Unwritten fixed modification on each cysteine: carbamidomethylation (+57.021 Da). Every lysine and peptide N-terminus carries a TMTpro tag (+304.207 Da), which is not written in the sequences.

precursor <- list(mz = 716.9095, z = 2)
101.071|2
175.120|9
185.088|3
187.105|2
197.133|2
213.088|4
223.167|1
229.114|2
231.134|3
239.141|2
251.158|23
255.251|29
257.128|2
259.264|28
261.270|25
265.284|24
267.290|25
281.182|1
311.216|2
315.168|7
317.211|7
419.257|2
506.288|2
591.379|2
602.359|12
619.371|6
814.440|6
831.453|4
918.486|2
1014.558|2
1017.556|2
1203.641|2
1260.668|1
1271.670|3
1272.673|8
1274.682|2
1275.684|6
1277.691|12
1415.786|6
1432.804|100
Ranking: {"NSLPDSVQIR": "fairly confident, 90%"}
Mass error: +2.7 ppm
Matched intensity: 39%
Bond coverage: 7 of 9
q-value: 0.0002
Organism: Cricetulus griseus
Peak assignments:
1432.804 → prec
602.359 → y5
175.120 → y1
814.440 → y7
619.371 → b3
831.453 → b5
918.486 → b6
506.288 → b2
1014.558 → y9
1017.556 → b7
591.379 → a3
101.071 → immonium Q
419.257 → b1

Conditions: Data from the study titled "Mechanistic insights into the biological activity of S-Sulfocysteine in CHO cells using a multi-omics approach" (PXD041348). The sample is from Cricetulus griseus. Sample conditions: run type: fraction series; strain: CHO-K1 GS; material: cells; extract: tryptic peptides, high pH reversed-phase fraction; fraction: fraction 2. The proteins had been digested by trypsin. The instrument was timsTOF Pro.